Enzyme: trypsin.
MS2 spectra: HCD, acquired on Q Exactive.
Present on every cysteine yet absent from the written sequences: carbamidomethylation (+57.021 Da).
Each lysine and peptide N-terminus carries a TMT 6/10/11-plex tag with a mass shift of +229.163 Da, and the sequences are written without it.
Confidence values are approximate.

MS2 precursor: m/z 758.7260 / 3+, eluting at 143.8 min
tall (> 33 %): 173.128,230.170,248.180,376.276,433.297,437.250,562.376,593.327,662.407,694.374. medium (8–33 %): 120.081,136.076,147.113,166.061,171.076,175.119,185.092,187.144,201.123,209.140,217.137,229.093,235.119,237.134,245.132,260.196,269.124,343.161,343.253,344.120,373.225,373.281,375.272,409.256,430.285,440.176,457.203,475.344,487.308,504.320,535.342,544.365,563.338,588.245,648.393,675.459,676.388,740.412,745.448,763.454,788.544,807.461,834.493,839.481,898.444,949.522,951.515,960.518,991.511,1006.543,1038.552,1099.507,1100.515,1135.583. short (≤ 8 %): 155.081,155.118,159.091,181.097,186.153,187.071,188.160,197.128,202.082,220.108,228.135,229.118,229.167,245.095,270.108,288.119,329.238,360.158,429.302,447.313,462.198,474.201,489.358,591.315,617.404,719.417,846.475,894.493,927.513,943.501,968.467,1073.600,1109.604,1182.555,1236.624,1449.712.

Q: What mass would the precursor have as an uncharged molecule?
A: Applying (m/z − 1.00728) × 3 yields 2273.156 Da.

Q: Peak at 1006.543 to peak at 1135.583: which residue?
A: Taking the difference yields 129.040, in agreement with glutamate (E), residue mass 129.043.

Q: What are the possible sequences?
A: LGYVTADGETSGSITCGK (prob. 99%)

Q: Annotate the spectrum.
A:
230.170: whole tag
376.276: y1
694.374: y4
433.297: y2
593.327: y3
662.407: b4
949.522: b7
563.338: b3
1135.583: b9
136.076: imm(Y)
763.454: b5
1006.543: b8
834.493: b6
343.253: b1
807.461: y5
1038.552: y8
951.515: y7
745.448: b5-H2O
535.342: a3
1449.712: b13-H2O
288.119: internal TAD
1236.624: b10
270.108: internal TAD-H2O
894.493: y6
462.198: internal SITC

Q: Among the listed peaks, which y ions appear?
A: y1, y2, y3, y4, y5, y6, y7 and y8.

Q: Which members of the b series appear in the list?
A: b1, b3, b4, b5, b6, b7, b8, b9 and b10.

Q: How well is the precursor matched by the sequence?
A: Since the calculated m/z is 758.7278, the error works out to -2.3 ppm.

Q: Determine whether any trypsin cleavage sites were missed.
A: None.